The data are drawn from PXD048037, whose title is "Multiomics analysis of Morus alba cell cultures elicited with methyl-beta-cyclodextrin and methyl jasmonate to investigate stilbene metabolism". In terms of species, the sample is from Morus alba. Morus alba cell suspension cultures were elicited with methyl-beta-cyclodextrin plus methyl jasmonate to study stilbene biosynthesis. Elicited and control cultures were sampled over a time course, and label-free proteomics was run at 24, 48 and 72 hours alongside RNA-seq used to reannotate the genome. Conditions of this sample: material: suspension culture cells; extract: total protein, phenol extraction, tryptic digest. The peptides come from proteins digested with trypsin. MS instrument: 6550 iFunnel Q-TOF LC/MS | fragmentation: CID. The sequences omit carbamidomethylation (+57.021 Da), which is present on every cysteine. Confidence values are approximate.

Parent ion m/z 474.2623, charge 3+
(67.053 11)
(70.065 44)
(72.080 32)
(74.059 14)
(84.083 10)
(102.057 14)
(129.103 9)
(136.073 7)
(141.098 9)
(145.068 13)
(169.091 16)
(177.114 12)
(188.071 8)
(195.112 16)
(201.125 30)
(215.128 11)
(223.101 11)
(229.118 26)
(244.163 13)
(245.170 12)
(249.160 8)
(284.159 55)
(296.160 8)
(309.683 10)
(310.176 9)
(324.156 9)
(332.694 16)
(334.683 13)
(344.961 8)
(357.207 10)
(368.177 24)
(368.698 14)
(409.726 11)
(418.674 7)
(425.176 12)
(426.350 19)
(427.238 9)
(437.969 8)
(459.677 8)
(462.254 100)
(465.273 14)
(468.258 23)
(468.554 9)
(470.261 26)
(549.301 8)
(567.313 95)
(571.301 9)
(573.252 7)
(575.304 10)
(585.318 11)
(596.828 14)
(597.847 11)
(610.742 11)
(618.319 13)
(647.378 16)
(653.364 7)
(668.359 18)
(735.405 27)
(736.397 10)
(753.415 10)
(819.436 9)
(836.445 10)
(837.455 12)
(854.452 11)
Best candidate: EVVKEPATPPEPK
Confidence in the match: 99%
Modified residues: none | Theoretical neutral mass: 1419.7609 Da | Intensity explained: 57% | Protein: Acetyltransferase component of pyruvate dehydrogenase complex (L484_003223, W9QG40) | Position in protein: 198-210 | Precursor neutral mass: 1419.765 Da | Stretches of unproven order: E1-V2, V3-E5, P6-A7, P10-E11
Peak identities: 74.059: y1^2 | 244.163: y2 | 470.261: y4 | 567.313: y5 | 284.159: y5^2 | 668.359: y6 | 334.683: y6^2 | 836.445: y8 | 596.828: y11^2 | 229.118: b2 | 585.318: b5 | 753.415: b7 | 854.452: b8 | 129.103: y1-H2O | 549.301: y5-H2O | 819.436: y8-NH3 | 409.726: y8-H2O^2 | 310.176: b3-H2O | 332.694: b6-H2O^2 | 735.405: b7-H2O | 736.397: b7-NH3 | 368.698: b7-NH3^2 | 102.057: a1 | 201.125: a2 | 468.258: precursor-H2O^3 | 195.112: PP internal | 296.160: TPP internal | 324.156: PPE internal | 70.065: imm P | 72.080: imm V